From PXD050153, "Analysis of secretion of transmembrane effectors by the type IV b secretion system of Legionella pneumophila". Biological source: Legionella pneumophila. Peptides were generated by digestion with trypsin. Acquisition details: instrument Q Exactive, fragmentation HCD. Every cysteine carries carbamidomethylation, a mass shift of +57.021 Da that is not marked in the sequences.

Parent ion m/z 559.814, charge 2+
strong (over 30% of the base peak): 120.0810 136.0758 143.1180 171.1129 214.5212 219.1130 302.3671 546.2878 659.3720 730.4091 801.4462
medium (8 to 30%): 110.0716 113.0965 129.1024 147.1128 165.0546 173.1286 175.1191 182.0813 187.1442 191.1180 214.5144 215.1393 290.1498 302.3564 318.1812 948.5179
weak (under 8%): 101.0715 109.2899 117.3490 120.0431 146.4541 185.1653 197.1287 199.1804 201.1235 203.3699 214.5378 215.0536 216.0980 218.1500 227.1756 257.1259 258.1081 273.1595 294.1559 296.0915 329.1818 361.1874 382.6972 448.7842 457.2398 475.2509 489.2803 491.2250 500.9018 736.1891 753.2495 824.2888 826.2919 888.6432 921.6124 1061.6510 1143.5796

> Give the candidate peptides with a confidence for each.
VAFAAIAEQAK [0.99]

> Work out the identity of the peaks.
120.08: immonium F | 143.12: a2 | 730.41: y7 | 171.11: b2 | 801.45: y8 | 546.29: y5 | 659.37: y6 | 219.11: internal AF | 191.12: internal AF-CO | 318.18: b3 | 948.52: y9 | 290.15: internal AFA | 129.10: y1-H2O | 147.11: y1 | 329.18: y3-NH3 | 475.25: y4 | 201.12: y2-NH3 | 101.07: immonium Q | 258.11: internal EQ | 218.15: y2 | 457.24: y4-H2O | 361.19: internal AFAA

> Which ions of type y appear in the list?
y1, y2, y4, y5, y6, y7, y8 and y9.